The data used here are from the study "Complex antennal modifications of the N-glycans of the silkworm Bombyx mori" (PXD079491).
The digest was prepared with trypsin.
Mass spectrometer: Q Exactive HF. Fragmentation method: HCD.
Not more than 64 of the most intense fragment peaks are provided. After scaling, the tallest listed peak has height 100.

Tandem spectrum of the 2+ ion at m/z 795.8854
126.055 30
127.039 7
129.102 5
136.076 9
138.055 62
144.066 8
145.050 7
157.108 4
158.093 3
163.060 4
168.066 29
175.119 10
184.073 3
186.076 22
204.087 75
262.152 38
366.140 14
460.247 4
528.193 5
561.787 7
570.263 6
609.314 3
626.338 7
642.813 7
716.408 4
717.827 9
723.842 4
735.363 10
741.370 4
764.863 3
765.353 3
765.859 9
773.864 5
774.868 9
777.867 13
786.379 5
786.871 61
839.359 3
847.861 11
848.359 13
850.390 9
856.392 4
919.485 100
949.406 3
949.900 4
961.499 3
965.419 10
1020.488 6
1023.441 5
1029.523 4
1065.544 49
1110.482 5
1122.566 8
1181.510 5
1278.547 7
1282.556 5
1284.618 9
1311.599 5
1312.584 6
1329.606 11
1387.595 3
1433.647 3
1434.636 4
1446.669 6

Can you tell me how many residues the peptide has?
14 residues in total.

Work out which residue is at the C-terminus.
R (arginine).

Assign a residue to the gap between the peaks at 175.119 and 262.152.
Between the peaks lies a gap of 87.033, matching serine (S), for which the residue mass is 87.032.

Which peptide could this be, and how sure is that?
RRPTDDDSSALDSR (prob. 0.99)

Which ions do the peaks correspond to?
  175.119 y1
  262.152 y2
  735.363 y7
  850.390 y8
  965.419 y9
  1278.547 y12
  1434.636 y13
  717.827 y13^2
  626.338 b5
  741.370 b6
  856.392 b7
  1329.606 b12
  157.108 y1-18
  158.093 y1-17
  609.314 b5-17
  839.359 b7-17
  1311.599 b12-18
  1312.584 b12-17
  786.871 p-18^2

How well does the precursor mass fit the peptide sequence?
Since the calculated m/z is 795.8770, the error works out to +10.6 ppm.

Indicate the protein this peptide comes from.
Agenet-like domain-containing protein (A0A8R2LVM1), residues 474 to 487; number of other genes with the same peptide: 5.

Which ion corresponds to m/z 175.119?
At m/z 175.119: y1, corresponding to the last residue (R), charge 1+.